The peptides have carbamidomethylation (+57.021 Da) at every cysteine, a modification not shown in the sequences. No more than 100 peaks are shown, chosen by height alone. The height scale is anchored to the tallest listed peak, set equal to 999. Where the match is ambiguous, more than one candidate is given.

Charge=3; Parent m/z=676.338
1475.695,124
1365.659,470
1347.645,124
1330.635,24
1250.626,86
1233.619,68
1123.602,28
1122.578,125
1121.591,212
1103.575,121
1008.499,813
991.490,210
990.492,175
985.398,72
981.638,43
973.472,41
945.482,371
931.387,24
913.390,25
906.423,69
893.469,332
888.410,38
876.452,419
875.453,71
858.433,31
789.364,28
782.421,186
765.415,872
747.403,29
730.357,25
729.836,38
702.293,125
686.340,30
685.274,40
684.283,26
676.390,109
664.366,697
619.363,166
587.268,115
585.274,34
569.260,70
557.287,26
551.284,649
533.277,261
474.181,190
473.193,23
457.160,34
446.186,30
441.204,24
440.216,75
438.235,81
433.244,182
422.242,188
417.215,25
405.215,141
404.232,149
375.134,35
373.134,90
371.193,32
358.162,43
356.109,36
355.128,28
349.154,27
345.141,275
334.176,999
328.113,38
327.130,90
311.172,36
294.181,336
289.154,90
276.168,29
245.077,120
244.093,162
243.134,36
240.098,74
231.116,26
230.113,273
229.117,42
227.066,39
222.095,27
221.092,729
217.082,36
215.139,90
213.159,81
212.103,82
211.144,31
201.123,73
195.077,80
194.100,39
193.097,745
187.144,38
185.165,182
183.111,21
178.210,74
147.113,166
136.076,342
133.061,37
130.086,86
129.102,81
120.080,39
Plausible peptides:
1. GYLVTQDELDQTLEQFK (prob. 0.99)
Mods: none | Chemical formula: C90H139N21O32 | Calculated monoisotopic mass: 2025.9895 Da | Share of listed intensity explained: 82% | Cleavages seen: 14 of 16 | Order not shown by the fragments: G1-Y2, T5-Q6
Peak annotations: 147.113 = y1; 294.181 = y2; 422.242 = y3; 551.284 = y4; 664.366 = y5; 765.415 = y6; 893.469 = y7; 1008.499 = y8; 1121.591 = y9; 1250.626 = y10; 1365.659 = y11; 221.092 = b2; 334.176 = b3; 433.244 = b4; 906.423 = b8; 129.102 = y1-18; 130.086 = y1-17; 276.168 = y2-18; 404.232 = y3-18; 405.215 = y3-17; 533.277 = y4-18; 747.403 = y6-18; 875.453 = y7-18; 876.452 = y7-17; 438.235 = y7-18(2+); 990.492 = y8-18; 1103.575 = y9-18; 1347.645 = y11-18; 1475.695 = y12-18; 789.364 = y13-17(2+); 888.410 = b8-18; 193.097 = a2; 183.111 = int VT-18; 185.165 = int LV-28; 187.144 = int TL-28; 201.123 = int VT; 212.103 = int TQ-18; 213.159 = int LV; 215.139 = int TL; 217.082 = int DE-28; 227.066 = int DE-18; 229.117 = int LD; 230.113 = int TQ; 243.134 = int EL; 244.093 = int QD; 245.077 = int DE; 327.130 = int TQD-18; 345.141 = int TQD; 355.128 = int QDE-18; 358.162 = int DEL; 371.193 = int LEQ; 373.134 = int QDE; 474.181 = int TQDE; 120.080 = imm. F; 136.076 = imm. Y; 194.100 = a2+i; 222.095 = b2+i; 231.116 = int TQ+i; 991.490 = y8-18+i

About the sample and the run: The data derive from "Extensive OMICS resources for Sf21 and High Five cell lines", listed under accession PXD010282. Organisms in this study: Spodoptera frugiperda and Trichoplusia ni. The sample: strain: High Five; material: cells; extract: tryptic peptides, high pH reversed-phase prefractionated; method: MaxQuant Andromeda peak list, HCD FTMS. Digestion was done with trypsin. Fragments with a clear isotope pattern were recalculated as singly charged ions.